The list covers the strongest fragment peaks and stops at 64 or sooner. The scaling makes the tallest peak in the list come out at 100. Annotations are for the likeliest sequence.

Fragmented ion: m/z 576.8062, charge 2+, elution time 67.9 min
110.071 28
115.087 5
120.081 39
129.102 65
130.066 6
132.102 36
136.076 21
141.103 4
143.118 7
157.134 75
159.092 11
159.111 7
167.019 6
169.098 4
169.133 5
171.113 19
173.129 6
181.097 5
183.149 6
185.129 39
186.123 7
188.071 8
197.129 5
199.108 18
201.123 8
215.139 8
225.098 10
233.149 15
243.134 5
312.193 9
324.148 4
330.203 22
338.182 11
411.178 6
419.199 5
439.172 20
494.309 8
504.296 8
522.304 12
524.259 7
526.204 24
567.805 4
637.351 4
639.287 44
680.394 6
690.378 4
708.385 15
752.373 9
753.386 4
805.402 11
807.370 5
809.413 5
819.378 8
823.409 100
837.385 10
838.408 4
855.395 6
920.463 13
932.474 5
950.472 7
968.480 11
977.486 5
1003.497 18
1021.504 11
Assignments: immonium H = 110.071 | y1 = 132.102 | a2 = 157.134 | immonium W = 159.092 | internal PT-CO = 171.113 | internal LS-CO = 173.129 | internal PT-H2O = 181.097 | b2 = 185.129 | internal PT = 199.108 | internal LS = 201.123 | y2-H2O = 215.139 | internal SH = 225.098 | y2 = 233.149 | y3-H2O = 312.193 | internal HW = 324.148 | y3 = 330.203 | internal LSH = 338.182 | internal SHW = 411.178 | y7-H2O++ = 419.199 | internal HWD = 439.172 | a5 = 494.309 | b5-H2O = 504.296 | b5 = 522.304 | internal LSHW = 524.259 | internal SHWD = 526.204 | p-H2O++ = 567.805 | b6-H2O = 690.378 | b6 = 708.385 | b7-H2O = 805.402 | b7 = 823.409 | y7-H2O = 837.385 | y7 = 855.395 | b8 = 920.463 | y8-H2O = 950.472 | y8 = 968.480 | b9-H2O = 1003.497 | b9 = 1021.504
Candidate: ALLSHWDPTL [very high, 99%]
Modifications: none | Formula: C54H81N13O15 | Mass error: +0.3 ppm | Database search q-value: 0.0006 | Protein match: Ubiquitin-conjugating enzyme E2 Z (UBE2Z, Q9H832) | Species: Homo sapiens | Order not shown by the fragments: A1-L2, S4-H5

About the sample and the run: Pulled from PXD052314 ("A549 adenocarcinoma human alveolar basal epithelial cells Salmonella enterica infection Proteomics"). Organisms in this study: Escherichia coli and Homo sapiens. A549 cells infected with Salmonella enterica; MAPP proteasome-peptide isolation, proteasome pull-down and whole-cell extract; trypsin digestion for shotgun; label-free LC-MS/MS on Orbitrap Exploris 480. Recorded for this sample: strain: A549; material: cells. The workflow contained no protease digestion step. Instrument: Orbitrap Exploris 480 (fragmentation by HCD).